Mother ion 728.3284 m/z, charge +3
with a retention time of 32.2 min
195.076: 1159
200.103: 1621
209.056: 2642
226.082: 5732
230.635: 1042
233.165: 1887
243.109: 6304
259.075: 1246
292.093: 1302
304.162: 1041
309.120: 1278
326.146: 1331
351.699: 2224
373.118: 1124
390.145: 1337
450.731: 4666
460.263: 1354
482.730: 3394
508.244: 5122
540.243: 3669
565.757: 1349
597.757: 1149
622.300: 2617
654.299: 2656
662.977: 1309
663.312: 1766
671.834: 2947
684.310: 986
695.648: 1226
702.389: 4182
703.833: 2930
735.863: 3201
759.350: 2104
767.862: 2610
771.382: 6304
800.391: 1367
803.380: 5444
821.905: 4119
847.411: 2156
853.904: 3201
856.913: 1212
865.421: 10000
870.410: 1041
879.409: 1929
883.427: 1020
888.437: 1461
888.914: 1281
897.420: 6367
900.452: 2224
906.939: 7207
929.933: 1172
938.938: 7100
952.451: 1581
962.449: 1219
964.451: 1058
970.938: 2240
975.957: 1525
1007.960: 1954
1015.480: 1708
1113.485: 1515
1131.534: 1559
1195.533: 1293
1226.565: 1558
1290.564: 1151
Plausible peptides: {"NQM(+15.99)STAQVLDDM(+15.99)DLERER": "secure"}
Modifications: oxidation on M3 and oxidation on M12 | Error: +0.1 ppm | From protein: Elongation factor 4 (lepA, Q8KCH0) | Protein positions: 41-58 | Taxon: Chlorobaculum tepidum
Ion assignments:
195.076: 1159 (?)
200.103: 1621 (?)
209.056: 2642 (?)
226.082: 5732 (b2-17)
230.635: 1042 (y3(2+))
233.165: 1887 (?)
243.109: 6304 (b2)
259.075: 1246 (?)
292.093: 1302 (?)
304.162: 1041 (y2)
309.120: 1278 (?)
326.146: 1331 (b3-64)
351.699: 2224 (y5(2+))
373.118: 1124 (b3-17)
390.145: 1337 (b3)
450.731: 4666 (y7-64(2+))
460.263: 1354 (y3)
482.730: 3394 (y7(2+))
508.244: 5122 (y8-64(2+))
540.243: 3669 (y8(2+))
565.757: 1349 (y9-64(2+))
597.757: 1149 (y9(2+))
622.300: 2617 (y10-64(2+))
654.299: 2656 (y10(2+))
662.977: 1309 (?)
663.312: 1766 (?)
671.834: 2947 (y11-64(2+))
684.310: 986 (?)
695.648: 1226 (?)
702.389: 4182 (y5)
703.833: 2930 (y11(2+))
735.863: 3201 (y12-64(2+))
759.350: 2104 (y12-17(2+))
767.862: 2610 (y12(2+))
771.382: 6304 (y13-64(2+))
800.391: 1367 (y6-17)
803.380: 5444 (y13(2+))
821.905: 4119 (y14-64(2+))
847.411: 2156 (?)
853.904: 3201 (y14(2+))
856.913: 1212 (?)
865.421: 10000 (y15-64(2+))
870.410: 1041 (?)
879.409: 1929 (?)
883.427: 1020 (?)
888.437: 1461 (?)
888.914: 1281 (y15-17(2+))
897.420: 6367 (y15(2+))
900.452: 2224 (y7-64)
906.939: 7207 (?)
929.933: 1172 (?)
938.938: 7100 (y16-64(2+))
952.451: 1581 (?)
962.449: 1219 (?)
964.451: 1058 (y7)
970.938: 2240 (y16(2+))
975.957: 1525 (?)
1007.960: 1954 (?)
1015.480: 1708 (y8-64)
1113.485: 1515 (?)
1131.534: 1559 (?)
1195.533: 1293 (?)
1226.565: 1558 (?)
1290.564: 1151 (y10-17)

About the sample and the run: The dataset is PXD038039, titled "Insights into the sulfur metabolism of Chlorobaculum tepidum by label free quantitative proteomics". Taxonomy: Chlorobaculum tepidum TLS. The sample: material: extracellular sulfur globules; time: 40 hours post incubation. Digest: trypsin. The peptide ions were fragmented by HCD.